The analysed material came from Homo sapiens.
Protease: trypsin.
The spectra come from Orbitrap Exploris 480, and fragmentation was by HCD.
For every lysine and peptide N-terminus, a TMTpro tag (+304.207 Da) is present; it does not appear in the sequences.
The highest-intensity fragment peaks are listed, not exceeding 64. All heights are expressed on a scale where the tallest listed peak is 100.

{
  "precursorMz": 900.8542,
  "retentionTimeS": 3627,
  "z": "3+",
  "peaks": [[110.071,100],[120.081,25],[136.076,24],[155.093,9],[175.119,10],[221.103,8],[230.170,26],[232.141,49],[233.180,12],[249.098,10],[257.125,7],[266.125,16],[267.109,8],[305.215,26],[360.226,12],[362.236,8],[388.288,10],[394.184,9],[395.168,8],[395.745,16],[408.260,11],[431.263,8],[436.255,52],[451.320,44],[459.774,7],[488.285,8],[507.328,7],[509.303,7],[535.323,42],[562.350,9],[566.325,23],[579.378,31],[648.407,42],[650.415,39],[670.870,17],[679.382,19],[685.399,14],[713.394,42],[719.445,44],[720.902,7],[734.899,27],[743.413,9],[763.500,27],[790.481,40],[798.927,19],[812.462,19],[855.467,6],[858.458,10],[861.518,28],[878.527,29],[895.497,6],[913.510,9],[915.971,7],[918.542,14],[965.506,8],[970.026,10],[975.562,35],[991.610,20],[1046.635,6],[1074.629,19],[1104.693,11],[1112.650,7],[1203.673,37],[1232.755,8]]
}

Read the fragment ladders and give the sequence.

The precursor m/z of 900.8542 at charge 3+ translates to a neutral mass of 2699.541 Da.

y series read C-terminus first; origin at water plus a proton (19.018):
y1 451.320: +432.302 = K(+304.21)
y2 579.378: +128.058 = Q
y3 650.415: +71.037 = A
y4 763.500: +113.085 = L/I
y5 878.527: +115.027 = D
y6 991.610: +113.083 = L/I
y7 1104.693: +113.083 = L/I
y8 1232.755: +128.062 = Q
Final y -> MH+: 1467.79 = a stretch that the mass alone does not identify

From the N-terminus, the b series, with one proton (1.007) as its origin:
b1 436.255: +435.248 = M with the terminal +304.21
b2 535.323: +99.068 = V
b3 648.407: +113.084 = L/I
b4 719.445: +71.038 = A
b5 790.481: +71.036 = A
b6 861.518: +71.037 = A
b7 918.542: +57.024 = G
b8 975.562: +57.020 = G
b9 1074.629: +99.067 = V
b10 1203.673: +129.044 = E

Across the two ladders, b 1203.673 to the complement of y 1232.755: 265.13 = a gap consistent with H + Q

So far the sequence reads MVLAAAGGVE(265.13 Da)QLLDLAQK, with masses in place of the unread parts. Read L as L or I.

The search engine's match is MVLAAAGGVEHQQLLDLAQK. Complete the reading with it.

265.13 = HQ (calculated 265.117)
Its calculated mass is 2699.529 Da, and the precursor gives 2699.541.

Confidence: firm, 99%
Labelled peaks: y1 451.32 | y2 579.38 | y3 650.42 | y4 763.50 | y5 878.53 | y6 991.61 | y7 1104.69 | y8 1232.76 | b1 436.26 | b2 535.32 | b3 648.41 | b4 719.45 | b5 790.48 | b6 861.52 | b7 918.54 | b8 975.56 | b9 1074.63 | b10 1203.67 | b11^2 670.87 | b12^2 734.90 | b13^2 798.93 | b14^2 855.47 | y2-NH3 562.35 | a1 408.26 | a2 507.33 | a9 1046.64 | EH-H2O internal 249.10 | QQ internal 257.13 | HQ internal 266.13 | EH internal 267.11 | HQQ internal 394.18 | EHQ internal 395.17 | imm H 110.07 | cleaved tag 305.22